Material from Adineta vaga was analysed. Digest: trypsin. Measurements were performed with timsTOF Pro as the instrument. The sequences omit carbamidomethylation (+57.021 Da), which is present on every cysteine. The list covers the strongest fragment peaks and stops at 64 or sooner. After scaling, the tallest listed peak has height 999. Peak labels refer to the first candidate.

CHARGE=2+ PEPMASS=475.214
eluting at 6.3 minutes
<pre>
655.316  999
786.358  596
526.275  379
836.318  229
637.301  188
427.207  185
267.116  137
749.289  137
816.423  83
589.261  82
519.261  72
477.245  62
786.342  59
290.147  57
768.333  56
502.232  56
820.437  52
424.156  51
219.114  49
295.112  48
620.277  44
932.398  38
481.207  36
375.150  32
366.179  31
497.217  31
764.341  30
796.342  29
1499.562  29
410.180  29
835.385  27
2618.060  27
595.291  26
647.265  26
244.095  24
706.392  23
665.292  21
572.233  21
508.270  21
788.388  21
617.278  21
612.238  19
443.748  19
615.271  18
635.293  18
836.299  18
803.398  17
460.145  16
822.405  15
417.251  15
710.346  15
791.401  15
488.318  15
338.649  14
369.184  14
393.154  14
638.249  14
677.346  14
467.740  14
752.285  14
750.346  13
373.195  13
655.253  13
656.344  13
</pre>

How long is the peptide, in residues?
Number of residues: 7.

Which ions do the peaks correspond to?
267.116 a2 | 290.147 y2 | 295.112 b2 | 366.179 int EVH | 410.180 y3-NH3 | 424.156 b3 | 427.207 y3 | 481.207 int EVHD | 497.217 int MEVH | 526.275 y4 | 637.301 y5-H2O | 655.316 y5 | 786.358 y6

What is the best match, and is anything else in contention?
YMEVHDR (confidence 99%)

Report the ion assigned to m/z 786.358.
For m/z 786.358, the assignment is y6: the last 6 residues (MEVHDR), charge 1+.

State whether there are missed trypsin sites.
No site was missed.

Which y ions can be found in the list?
y2, y3, y4, y5 and y6.

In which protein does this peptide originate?
Mitochondrial import inner membrane translocase subunit (EDS130_LOCUS29105, A0A816BTK0, Adineta ricciae), residues 61 to 67; number of other genes with the same peptide: 3.